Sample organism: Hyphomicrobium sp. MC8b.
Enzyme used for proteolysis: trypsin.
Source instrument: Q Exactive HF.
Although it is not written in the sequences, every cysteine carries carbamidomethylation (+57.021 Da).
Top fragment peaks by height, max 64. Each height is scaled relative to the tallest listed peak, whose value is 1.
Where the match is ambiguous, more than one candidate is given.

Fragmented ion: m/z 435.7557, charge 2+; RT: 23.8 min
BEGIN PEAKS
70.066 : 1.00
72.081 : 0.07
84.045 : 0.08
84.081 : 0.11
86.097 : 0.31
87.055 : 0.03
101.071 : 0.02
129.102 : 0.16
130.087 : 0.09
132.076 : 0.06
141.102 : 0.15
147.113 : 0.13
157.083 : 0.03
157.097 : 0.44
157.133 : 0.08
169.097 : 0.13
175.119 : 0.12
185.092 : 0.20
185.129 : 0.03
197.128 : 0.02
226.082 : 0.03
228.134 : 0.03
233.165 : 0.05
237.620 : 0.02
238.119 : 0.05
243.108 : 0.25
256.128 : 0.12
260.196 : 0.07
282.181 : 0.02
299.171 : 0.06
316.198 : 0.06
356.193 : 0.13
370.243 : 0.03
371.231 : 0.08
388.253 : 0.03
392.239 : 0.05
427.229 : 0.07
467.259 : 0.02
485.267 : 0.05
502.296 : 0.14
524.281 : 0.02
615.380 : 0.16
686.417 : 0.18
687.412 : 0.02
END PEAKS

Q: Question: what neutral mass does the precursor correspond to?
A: In daltons, 869.497, from (m/z − 1.00728) × 2.

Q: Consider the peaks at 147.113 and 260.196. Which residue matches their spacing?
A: It works out to 113.083, which fits leucine or isoleucine (L/I) (residue mass 113.084).

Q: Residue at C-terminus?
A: Lysine, K.

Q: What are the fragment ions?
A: y1 = 147.113 | y2 = 260.196 | y3 = 388.253 | y4 = 502.296 | y5 = 615.380 | y6 = 686.417 | y7^2 = 392.239 | b2 = 185.092 | b3 = 256.128 | y1-H2O = 129.102 | y1-NH3 = 130.087 | y3-H2O = 370.243 | y3-NH3 = 371.231 | y4-NH3 = 485.267 | b3-H2O = 238.119 | a2 = 157.097 | a3 = 228.134 | internal PA-CO = 141.102 | internal AI-CO = 157.133 | internal PA = 169.097 | internal AI = 185.129 | internal NQ = 243.108 | internal PAI = 282.181 | internal AIN = 299.171 | internal INQ = 356.193 | internal AINQ = 427.229 | internal PAINQ = 524.281 | imm. P = 70.066 | imm. Q-NH3 = 84.045 | imm. K-NH3 = 84.081 | imm. L/I = 86.097 | imm. N = 87.055 | imm. Q = 101.071

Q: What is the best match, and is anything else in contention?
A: SPAINQLK
Reliability: very high, 99%

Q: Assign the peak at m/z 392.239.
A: m/z 392.239 = y7^2; the last 7 residues (PAINQLK), charge 2+.